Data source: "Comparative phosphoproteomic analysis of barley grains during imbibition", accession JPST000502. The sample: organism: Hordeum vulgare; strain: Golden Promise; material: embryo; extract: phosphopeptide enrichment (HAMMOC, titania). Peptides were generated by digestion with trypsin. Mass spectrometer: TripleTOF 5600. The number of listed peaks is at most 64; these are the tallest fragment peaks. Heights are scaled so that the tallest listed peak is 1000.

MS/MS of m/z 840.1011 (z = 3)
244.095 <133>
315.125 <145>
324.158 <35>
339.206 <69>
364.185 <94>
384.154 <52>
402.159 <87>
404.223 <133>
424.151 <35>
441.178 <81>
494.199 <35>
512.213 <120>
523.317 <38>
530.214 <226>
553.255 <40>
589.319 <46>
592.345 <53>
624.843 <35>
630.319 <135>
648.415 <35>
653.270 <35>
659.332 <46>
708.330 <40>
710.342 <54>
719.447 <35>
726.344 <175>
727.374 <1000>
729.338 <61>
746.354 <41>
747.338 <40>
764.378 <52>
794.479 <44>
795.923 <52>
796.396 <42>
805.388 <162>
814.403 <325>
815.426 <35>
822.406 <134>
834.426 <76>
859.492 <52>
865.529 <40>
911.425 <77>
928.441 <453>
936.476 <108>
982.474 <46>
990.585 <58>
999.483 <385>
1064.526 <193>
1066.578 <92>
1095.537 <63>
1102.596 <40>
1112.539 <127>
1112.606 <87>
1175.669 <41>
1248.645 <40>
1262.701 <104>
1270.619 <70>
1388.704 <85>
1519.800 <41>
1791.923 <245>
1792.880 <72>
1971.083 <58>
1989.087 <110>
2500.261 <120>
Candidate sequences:
1. DAGASQPVPIGALASALANSPPETQR [99%]
PTMs: none
Elemental formula: C107H176N32O38
Monoisotopic mass: 2517.2823 Da
Share of listed intensity explained: 73%
Cleavages seen: 14 of 25
Precursor neutral mass: 2517.281 Da
Residues whose order the peaks leave open: D1-G3, P7-V8, P9-I10, G11-A12, L13-A14, S15-L17, P22-E23, T24-R26
Marked peaks: 244.095 [b3], 315.125 [b4], 364.185 [y6 2+], 384.154 [b5-H2O], 402.159 [b5], 404.223 [y3], 512.213 [b6-H2O], 530.214 [b6], 630.319 [y5], 708.330 [b8-H2O], 710.342 [y6-NH3], 726.344 [b8], 727.374 [y6], 796.396 [y7-H2O], 805.388 [b9-H2O], 814.403 [y7], 834.426 [prec-NH3 3+], 911.425 [y8-NH3], 928.441 [y8], 936.476 [b10], 982.474 [y9-NH3], 999.483 [y9], 1064.526 [b12], 1095.537 [y10-NH3], 1102.596 [y22 2+], 1248.645 [b14], 1270.619 [y12], 1388.704 [b16-H2O], 1519.800 [b17], 1791.923 [b20], 1971.083 [y20-H2O], 1989.087 [y20]